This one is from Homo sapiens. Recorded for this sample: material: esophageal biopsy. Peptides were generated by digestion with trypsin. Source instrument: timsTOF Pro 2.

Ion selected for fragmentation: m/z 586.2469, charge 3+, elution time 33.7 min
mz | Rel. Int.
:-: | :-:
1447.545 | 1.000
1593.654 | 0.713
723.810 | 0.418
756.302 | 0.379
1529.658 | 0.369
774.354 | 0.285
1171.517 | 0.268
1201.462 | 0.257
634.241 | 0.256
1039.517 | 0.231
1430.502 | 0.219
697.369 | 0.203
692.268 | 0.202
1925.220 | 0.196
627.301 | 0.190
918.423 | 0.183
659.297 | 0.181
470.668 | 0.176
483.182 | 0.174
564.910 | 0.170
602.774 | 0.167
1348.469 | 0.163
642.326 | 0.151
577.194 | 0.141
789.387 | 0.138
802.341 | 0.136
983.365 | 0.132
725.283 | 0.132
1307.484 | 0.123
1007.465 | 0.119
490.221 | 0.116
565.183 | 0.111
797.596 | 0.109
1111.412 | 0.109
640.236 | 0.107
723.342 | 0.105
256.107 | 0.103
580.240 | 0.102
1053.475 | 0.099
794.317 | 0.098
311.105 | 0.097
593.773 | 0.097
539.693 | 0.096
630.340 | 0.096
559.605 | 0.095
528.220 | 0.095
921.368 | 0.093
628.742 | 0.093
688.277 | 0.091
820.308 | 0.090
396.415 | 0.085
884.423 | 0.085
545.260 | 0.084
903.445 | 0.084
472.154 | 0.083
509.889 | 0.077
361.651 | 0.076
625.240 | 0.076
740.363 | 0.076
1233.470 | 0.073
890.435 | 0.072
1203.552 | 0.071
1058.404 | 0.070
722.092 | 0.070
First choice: YM(+15.99)EDYHQFHEDVK 0.99
PTMs: oxidation on M2
Formula: C78H105N19O26S
Monoisotopic mass: 1755.7199 Da
Share of listed intensity explained: 38%
Bond coverage: 6 of 12
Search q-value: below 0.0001
Protein: Periplakin (PPL, O60437)
Residues: 318-330
Organism: Homo sapiens
Measured neutral mass: 1755.719 Da
Annotation: y5+ = 627.301, y10++ = 659.297, y11++ = 723.810, y12+ = 1593.654, b2+ = 311.105, b7+ = 983.365, b9++ = 634.241, y7-H2O+ = 884.423, y12-CH4SO+ = 1529.658, b7-H2O++ = 483.182, b9-H2O++ = 625.240, b11-CH4SO+ = 1447.545, precursor-CH4SO+++ = 564.910, precursor-H2O+++ = 580.240